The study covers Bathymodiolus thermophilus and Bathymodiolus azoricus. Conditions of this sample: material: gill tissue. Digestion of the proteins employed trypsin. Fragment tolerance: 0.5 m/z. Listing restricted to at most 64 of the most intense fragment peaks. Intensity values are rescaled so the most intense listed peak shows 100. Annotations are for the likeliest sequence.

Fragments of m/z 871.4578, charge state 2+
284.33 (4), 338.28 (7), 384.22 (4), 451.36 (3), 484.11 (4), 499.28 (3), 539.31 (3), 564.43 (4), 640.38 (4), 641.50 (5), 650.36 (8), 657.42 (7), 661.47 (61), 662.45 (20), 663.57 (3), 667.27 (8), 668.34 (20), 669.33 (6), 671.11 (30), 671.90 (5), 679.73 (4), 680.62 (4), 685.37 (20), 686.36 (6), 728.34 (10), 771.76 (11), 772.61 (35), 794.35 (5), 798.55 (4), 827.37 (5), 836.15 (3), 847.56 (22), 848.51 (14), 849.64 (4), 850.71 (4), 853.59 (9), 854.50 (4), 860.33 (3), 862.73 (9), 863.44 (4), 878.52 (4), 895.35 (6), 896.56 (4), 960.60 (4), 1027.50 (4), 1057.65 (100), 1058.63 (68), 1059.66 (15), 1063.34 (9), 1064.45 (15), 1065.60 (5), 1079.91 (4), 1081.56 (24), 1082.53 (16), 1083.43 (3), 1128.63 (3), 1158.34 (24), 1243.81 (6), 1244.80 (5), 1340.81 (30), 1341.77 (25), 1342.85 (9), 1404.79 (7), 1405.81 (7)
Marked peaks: y2 338.28, y3 451.36, y4 564.43, y5 661.47, y6 847.56, y7 960.60, y8 1057.65, y9 1243.81, y10 1340.81, y10(2+) 671.11, y11(2+) 728.34, y12(2+) 771.76, y13(2+) 836.15, b5 499.28, b6 685.37, b8 895.35, b9 1081.56, b12 1404.79, b4-H2O 384.22, b6-H2O 667.27, b6-NH3 668.34, b8-NH3 878.52, b9-NH3 1064.45, a6 657.42, parent-H2O(2+) 862.73, y5 13C 662.45, b6-NH3 13C 669.33, b6 13C 686.36, y6 13C 848.51, y8 13C 1058.63, b9-NH3 13C 1065.60, b9 13C 1082.53, y9 13C 1244.80, y10 13C 1341.77, b12 13C 1405.81
Proposed peptides:
1) AESNPWPLWPLIYR (almost certain, 99%)
Calculated monoisotopic mass: 1740.8988 Da; Precursor error: +1.3 ppm; Explained intensity: 75%; Bonds covered: 12 of 13